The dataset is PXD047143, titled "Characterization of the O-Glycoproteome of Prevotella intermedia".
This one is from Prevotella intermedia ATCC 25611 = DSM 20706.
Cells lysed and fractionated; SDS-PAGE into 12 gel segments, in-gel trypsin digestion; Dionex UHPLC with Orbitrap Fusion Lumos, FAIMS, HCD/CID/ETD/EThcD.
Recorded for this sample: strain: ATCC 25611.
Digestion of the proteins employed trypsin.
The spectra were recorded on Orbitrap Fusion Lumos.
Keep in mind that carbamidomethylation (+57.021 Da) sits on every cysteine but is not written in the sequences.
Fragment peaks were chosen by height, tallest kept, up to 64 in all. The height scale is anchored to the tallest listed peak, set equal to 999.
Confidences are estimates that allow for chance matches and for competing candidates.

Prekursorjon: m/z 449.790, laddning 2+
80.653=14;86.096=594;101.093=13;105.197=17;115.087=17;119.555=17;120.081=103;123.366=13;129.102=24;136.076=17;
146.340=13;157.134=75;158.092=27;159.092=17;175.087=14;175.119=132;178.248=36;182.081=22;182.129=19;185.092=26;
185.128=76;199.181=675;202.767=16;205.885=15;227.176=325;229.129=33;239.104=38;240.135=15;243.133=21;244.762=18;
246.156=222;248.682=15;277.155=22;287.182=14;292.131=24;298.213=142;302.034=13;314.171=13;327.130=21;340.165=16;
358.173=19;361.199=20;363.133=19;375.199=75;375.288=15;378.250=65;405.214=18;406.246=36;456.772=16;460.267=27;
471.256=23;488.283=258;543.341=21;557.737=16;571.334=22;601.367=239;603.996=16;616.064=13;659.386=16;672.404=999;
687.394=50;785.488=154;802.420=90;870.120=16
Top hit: LLAILEAR
Probability: 0.99
Formula: C41H75N11O11; Share of listed intensity explained: 79%; Bond coverage: 7 of 7; Taxon: Prevotella intermedia; Neutral mass: 897.565 Da
Peak labels:
y1	175.119
y2	246.156
y3	375.199
y4	488.283
y5	601.367
y6	672.404
y7	785.488
b2	227.176
b3	298.213
y1-NH3	158.092
y2-NH3	229.129
y3-NH3	358.173
y4-NH3	471.256
a2	199.181
int LA-CO	157.134
int LA	185.128
int LE	243.133
int LEA	314.171
imm L/I	86.096